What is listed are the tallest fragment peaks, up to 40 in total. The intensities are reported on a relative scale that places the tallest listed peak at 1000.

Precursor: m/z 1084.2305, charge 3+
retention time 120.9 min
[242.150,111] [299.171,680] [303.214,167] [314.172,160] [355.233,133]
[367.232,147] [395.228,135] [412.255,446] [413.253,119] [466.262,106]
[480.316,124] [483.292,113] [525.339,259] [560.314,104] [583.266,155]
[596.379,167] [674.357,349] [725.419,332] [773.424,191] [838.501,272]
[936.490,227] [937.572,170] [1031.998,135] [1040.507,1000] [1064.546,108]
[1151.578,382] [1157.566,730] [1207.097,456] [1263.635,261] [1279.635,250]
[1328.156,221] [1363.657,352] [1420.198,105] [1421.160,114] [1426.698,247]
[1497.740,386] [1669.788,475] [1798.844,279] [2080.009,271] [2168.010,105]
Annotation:
mz,ion
303.214,y2
560.314,y4
674.357,y5
773.424,y6
936.490,y7
1064.546,y8
1151.578,y9
1279.635,y10
1426.698,y11
1497.740,y12
1669.788,y14
1798.844,y15
2080.009,y18
1040.507,y18++
1157.566,y20++
1207.097,y21++
1263.635,y22++
1328.156,y23++
299.171,b3
412.255,b4
525.339,b5
596.379,b6
725.419,b7
838.501,b8
937.572,b9
1031.998,y18-NH3++
395.228,b4-NH3
242.150,internal LQ
314.172,internal LAE
355.233,internal LQL
Sequences that fit:
  GLQLLAELVFSPALEGDAFQSQYVNQEKR - firm
PTMs: none
Molecular formula: C146H228N38O46
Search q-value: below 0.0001
Source protein: Metalloprotease (BATR1942_06230, A0ABM5LWT2)
Observed mass: 3249.670 Da
Stretches of unproven order: G1-Q3, F10-S11, P12-L14, G16-D17, Q26-E27, K28-R29

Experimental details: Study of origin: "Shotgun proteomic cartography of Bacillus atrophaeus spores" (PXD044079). The sample was taken from Bacillus atrophaeus ATCC 9372. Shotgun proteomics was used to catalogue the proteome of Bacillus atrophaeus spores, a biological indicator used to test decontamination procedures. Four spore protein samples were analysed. Sample conditions: strain: ATCC 9372; material: spores; extract: SDS-PAGE single band, trypsin digest. Digestion of the proteins employed trypsin. The instrument in this experiment was Q Exactive HF.